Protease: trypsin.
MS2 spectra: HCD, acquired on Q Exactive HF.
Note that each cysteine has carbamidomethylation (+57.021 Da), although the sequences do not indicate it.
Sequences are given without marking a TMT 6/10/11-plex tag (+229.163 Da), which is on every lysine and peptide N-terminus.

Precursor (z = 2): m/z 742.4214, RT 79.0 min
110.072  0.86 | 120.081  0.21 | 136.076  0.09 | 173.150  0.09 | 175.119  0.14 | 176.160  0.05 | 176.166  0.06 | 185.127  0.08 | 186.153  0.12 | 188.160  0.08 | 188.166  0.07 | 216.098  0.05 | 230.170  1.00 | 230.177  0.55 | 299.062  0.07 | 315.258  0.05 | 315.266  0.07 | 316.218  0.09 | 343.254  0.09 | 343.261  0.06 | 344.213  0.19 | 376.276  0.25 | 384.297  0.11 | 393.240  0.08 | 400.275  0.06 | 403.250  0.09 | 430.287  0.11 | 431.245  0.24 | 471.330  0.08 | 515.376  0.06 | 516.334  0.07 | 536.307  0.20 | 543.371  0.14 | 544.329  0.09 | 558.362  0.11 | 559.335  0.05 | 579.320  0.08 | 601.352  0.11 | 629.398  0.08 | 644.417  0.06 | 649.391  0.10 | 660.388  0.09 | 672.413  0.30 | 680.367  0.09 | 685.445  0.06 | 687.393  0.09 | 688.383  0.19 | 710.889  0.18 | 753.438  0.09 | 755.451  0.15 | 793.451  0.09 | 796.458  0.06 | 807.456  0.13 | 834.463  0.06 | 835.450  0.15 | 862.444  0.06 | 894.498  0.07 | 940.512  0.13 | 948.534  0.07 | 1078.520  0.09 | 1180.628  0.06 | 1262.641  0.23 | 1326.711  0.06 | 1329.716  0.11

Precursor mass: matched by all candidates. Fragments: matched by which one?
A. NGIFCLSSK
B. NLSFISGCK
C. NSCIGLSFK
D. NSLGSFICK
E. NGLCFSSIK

Choice D, NSLGSFICK.

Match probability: 99%
Peak labels: 120.081 is imm F, 230.170 is tag ion, 316.218 is a1, 344.213 is b1, 376.276 is y1, 403.250 is a2, 431.245 is b2, 516.334 is a3, 536.307 is y2, 544.329 is b3, 601.352 is b4, 649.391 is y3, 660.388 is a5, 688.383 is b5, 796.458 is y4, 807.456 is a6, 835.450 is b6, 940.512 is y6, 948.534 is b7